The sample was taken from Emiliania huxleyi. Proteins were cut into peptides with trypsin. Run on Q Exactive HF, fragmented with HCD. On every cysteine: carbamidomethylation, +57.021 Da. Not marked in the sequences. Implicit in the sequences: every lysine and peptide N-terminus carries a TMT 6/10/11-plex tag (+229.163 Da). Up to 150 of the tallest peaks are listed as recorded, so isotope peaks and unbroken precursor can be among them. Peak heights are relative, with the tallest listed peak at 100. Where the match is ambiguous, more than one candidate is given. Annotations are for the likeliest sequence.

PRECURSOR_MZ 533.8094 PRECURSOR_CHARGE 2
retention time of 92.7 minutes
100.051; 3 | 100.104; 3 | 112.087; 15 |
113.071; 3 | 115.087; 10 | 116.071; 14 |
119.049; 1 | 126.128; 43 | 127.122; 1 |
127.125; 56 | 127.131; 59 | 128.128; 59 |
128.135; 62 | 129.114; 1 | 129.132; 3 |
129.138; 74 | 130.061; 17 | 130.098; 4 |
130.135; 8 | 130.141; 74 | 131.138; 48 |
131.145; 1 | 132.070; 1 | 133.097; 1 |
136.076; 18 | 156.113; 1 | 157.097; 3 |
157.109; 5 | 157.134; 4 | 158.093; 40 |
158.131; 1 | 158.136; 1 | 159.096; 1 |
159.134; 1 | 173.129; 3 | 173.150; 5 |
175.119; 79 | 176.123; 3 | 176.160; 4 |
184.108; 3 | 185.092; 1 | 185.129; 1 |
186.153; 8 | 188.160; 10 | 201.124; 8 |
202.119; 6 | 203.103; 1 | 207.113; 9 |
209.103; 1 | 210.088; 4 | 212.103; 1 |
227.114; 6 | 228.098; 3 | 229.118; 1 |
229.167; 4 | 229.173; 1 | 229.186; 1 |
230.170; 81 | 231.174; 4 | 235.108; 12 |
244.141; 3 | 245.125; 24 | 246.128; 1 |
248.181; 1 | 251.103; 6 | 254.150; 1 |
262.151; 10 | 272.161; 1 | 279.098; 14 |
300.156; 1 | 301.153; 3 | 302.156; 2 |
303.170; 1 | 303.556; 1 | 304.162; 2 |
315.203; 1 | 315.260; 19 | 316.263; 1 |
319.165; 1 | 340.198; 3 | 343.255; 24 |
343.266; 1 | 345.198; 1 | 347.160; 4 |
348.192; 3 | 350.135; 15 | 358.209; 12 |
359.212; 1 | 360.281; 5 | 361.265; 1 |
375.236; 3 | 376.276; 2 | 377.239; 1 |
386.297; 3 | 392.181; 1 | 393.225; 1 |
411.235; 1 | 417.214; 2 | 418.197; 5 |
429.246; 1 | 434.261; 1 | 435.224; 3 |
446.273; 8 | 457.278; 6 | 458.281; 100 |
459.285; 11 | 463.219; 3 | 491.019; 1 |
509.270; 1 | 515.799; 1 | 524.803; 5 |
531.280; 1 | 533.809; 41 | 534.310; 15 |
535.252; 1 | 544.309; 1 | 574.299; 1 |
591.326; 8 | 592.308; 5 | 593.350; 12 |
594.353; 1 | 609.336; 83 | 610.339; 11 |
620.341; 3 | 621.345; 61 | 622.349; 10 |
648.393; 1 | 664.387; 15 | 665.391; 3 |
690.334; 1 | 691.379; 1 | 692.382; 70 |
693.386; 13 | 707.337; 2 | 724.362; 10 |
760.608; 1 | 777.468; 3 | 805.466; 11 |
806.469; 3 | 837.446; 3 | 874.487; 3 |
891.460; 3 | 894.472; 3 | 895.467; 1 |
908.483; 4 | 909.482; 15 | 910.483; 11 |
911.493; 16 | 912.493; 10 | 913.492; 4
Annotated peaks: 112.09 immonium R-NH3 | 126.13 reporter | 127.12 reporter | 127.13 reporter | 127.13 reporter | 128.13 reporter | 128.14 reporter | 129.11 immonium R | 129.13 reporter | 129.14 reporter | 130.14 reporter | 130.14 reporter | 131.14 reporter | 131.15 reporter | 136.08 immonium Y | 157.11 y1-H2O | 157.13 int. AL-CO | 158.09 y1-NH3 | 158.14 int. AL-CO isotope | 159.10 y1-NH3 isotope | 173.13 int. LS-CO | 175.12 y1 | 176.12 y1 isotope | 185.13 int. AL | 201.12 int. LS | 207.11 int. YA-CO | 230.17 intact tag | 231.17 intact tag isotope | 235.11 int. YA | 244.14 y2-H2O | 245.13 y2-NH3 | 246.13 y2-NH3 isotope | 251.10 int. DY-CO | 254.15 int. ALS-H2O | 262.15 y2 | 272.16 int. ALS | 279.10 int. DY | 315.26 a1 | 316.26 a1 isotope | 343.26 b1 | 348.19 int. YAL | 350.14 int. DYA | 358.21 y3-NH3 | 359.21 y3-NH3 isotope | 375.24 y3 | 429.25 y4-NH3 | 435.22 int. YALS | 446.27 y4 | 458.28 b2 | 459.29 b2 isotope | 463.22 int. DYAL | 524.80 precursor-H2O++ | 533.81 precursor++ | 534.31 precursor++ isotope | 591.33 y5-H2O | 592.31 y5-NH3 | 593.35 a3 | 594.35 a3 isotope | 609.34 y5 | 610.34 y5 isotope | 621.35 b3 | 622.35 b3 isotope | 664.39 a4 | 665.39 a4 isotope | 692.38 b4 | 693.39 b4 isotope | 707.34 y6-NH3 | 724.36 y6 | 777.47 a5 | 805.47 b5 | 806.47 b5 isotope | 874.49 b6-H2O
Leading candidate: LDYALSR (prob. 0.99)
Mods: only the fixed ones
Mass error: +2.0 ppm
Bond coverage: 6 of 6
Order not fixed by the main ion series: none